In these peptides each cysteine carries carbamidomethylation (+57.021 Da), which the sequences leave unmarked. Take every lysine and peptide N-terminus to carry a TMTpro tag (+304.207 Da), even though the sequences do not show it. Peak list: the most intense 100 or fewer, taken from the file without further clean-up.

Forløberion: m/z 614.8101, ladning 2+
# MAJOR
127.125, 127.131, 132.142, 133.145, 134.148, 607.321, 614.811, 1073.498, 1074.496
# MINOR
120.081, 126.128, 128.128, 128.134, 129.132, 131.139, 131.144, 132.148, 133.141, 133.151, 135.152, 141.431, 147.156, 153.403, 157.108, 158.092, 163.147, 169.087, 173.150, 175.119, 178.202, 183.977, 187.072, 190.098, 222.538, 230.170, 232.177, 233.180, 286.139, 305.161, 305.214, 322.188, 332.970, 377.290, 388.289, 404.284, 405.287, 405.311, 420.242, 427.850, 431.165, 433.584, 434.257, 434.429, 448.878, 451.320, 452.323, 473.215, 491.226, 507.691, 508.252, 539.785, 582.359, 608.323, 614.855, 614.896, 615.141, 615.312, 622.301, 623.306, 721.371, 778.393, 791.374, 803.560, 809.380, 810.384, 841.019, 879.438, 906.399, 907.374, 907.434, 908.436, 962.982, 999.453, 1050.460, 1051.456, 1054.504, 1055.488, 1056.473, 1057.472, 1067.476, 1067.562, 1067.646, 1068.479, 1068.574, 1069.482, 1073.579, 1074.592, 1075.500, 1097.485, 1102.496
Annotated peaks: 120.081 immonium F; 126.128 reporter; 127.125 reporter; 127.131 reporter; 128.128 reporter; 128.134 reporter; 129.132 reporter; 131.139 reporter; 131.144 reporter; 132.142 reporter; 132.148 reporter; 133.141 reporter; 133.145 reporter; 133.151 reporter; 134.148 reporter; 135.152 reporter; 157.108 y1-18; 158.092 y1-17; 175.119 y1; 187.072 GE internal; 286.139 VGE internal; 305.161 y2-17; 305.214 cleaved tag; 322.188 y2; 420.242 b1; 491.226 y4-17; 508.252 y4; 607.321 y5; 608.323 y5 iso1; 614.811 p^2+; 622.301 b3; 623.306 b3 iso1; 721.371 b4; 778.393 b5; 791.374 y7-18; 809.380 y7; 810.384 y7 iso1; 879.438 a6; 907.434 b6; 908.436 b6 iso1; 1054.504 b7
Top candidate: DSDVGEFR (confidence 0.99)
Calculated mass: 1227.6056 Da; Cleavages seen: 6 of 7; Observed mass: 1227.606 Da; Stretches of unproven order: S2-D3

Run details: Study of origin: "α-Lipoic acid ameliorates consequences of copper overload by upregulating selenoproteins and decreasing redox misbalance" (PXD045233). In terms of species, the sample is from Mus musculus. Sample details: strain: 3T3-L1; material: preadipocytes; method: TMTpro labelling, no fractionation. The proteins were cleaved with trypsin. Fragmentation was carried out by HCD.